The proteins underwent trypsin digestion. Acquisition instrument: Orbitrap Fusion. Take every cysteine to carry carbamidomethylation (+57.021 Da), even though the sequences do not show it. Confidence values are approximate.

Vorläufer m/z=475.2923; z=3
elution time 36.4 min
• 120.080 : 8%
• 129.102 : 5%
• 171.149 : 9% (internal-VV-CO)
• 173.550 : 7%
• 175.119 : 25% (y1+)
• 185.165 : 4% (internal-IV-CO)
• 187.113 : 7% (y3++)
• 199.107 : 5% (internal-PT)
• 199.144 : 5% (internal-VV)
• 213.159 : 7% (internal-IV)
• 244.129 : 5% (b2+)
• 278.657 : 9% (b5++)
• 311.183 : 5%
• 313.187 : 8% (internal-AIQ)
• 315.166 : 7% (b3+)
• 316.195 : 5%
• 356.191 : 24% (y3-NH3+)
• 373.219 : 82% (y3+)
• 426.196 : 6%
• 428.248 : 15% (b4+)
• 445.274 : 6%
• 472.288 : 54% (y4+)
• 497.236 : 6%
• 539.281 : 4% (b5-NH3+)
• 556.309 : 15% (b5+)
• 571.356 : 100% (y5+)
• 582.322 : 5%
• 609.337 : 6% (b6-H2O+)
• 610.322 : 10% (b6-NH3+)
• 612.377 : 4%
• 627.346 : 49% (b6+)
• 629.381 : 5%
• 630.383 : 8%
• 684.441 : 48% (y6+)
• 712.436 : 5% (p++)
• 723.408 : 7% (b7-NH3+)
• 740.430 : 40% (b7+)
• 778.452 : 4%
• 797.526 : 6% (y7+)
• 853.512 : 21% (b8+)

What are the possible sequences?
KDAIQALIVVPTR
Assignment confidence: 0.99
Lower-ranked matches: none in contention

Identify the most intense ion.
mz=571.356; ion=y5+; description=the last 5 residues (VVPTR), charge 1+

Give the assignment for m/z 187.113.
You are looking at y3++ at m/z 187.113, which corresponds to the last 3 residues (PTR), charge 2+.

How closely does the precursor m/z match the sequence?
Using the theoretical m/z of 475.2926, one obtains an error of -0.5 ppm.